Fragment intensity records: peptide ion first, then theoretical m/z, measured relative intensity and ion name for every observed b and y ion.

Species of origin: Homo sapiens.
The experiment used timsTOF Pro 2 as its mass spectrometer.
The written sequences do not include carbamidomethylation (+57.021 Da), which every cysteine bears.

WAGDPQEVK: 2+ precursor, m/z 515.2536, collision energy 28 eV
246.1812 <24%> y2
258.1237 <39%> b2
527.2249 <65%> b5
600.3351 <26%> y5
655.2834 <95%> b6
715.3621 <100%> y6
772.3835 <95%> y7
784.3260 <24%> b7
843.4207 <59%> y8
883.3945 <38%> b8

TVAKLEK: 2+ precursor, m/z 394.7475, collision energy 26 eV
276.1554 <5%> y2
389.2395 <12%> y3
400.2554 <2%> b4
513.3395 <4%> b5
517.3344 <6%> y4
588.3715 <100%> y5
642.3821 <10%> b6
687.4399 <25%> y6

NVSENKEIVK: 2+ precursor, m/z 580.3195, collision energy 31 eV
214.1186 <14%> b2
801.3737 <33%> b7
859.4883 <22%> y7
914.4578 <14%> b8
946.5204 <100%> y8
1013.5262 <18%> b9
1045.5887 <13%> y9

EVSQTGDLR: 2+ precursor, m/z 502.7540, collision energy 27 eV
229.1183 <21%> b2
288.2030 <20%> y2
316.1503 <23%> b3
403.2299 <4%> y3
460.2514 <29%> y4
545.2566 <13%> b5
561.2991 <91%> y5
689.3577 <37%> y6
717.3050 <15%> b7
776.3897 <100%> y7
875.4581 <3%> y8

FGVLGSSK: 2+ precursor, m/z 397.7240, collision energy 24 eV
234.1448 <12%> y2
304.1656 <17%> b3
321.1768 <13%> y3
378.1983 <35%> y4
417.2496 <10%> b4
491.2824 <47%> y5
590.3508 <17%> y6
647.3723 <100%> y7

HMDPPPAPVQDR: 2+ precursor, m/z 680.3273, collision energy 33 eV
269.1067 <36%> b2
384.1336 <97%> b3
481.1864 <56%> b4
517.2729 <27%> y4
614.3256 <22%> y5
685.3628 <28%> y6
782.4155 <60%> y7
879.4683 <36%> y8
942.4502 <14%> b9
976.5211 <100%> y9
1091.5480 <31%> y10
1185.5358 <28%> b11
1222.5885 <20%> y11

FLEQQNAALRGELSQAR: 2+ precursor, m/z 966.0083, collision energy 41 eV
518.2609 <100%> b4
574.3307 <48%> y5
760.3948 <81%> y7
902.4366 <85%> b8
1357.6859 <43%> b12
1557.8020 <43%> b14

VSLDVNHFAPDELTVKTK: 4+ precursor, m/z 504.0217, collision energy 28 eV
248.1605 <62%> y2
376.2554 <45%> y3
409.7527 <69%> y7++
467.2662 <43%> y8++
475.3239 <33%> y4
515.7926 <100%> y9++
551.3112 <47%> y10++
576.3715 <43%> y5
689.4556 <12%> y6
693.3748 <25%> y12++
750.3963 <33%> y13++
818.4982 <17%> y7
857.4440 <50%> y15++
883.4596 <15%> b16++
912.4574 <39%> b8
933.5251 <17%> y8
983.4945 <41%> b9
1030.5779 <25%> y9
1101.6150 <7%> y10
1248.6835 <36%> y11

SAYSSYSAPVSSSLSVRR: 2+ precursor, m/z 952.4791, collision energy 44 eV
717.4366 <100%> y6
746.2991 <91%> b7
817.3363 <16%> b8
1013.4575 <16%> b10
1087.6218 <61%> y10
1245.6909 <67%> y12
1408.7543 <28%> y13

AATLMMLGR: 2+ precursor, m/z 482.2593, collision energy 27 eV
244.1292 <23%> b3
345.2245 <14%> y3
357.2133 <17%> b4
476.2650 <19%> y4
607.3054 <100%> y5
619.2942 <15%> b6
720.3895 <22%> y6
732.3783 <12%> b7
789.3997 <8%> b8
821.4372 <61%> y7
892.4743 <16%> y8

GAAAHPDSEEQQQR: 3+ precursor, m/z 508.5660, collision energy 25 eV
408.1990 <23%> b5
418.6803 <56%> b9++
431.2361 <58%> y3
547.2309 <69%> b11++
558.7495 <48%> y9++
559.2947 <100%> y4
620.2787 <54%> b7
627.2789 <42%> y10++
662.7974 <32%> y11++
688.3373 <60%> y5
698.3160 <53%> y12++
707.3107 <27%> b8
817.3799 <8%> y6
836.3533 <58%> b9
904.4119 <31%> y7
965.3959 <32%> b10
1116.4916 <36%> y9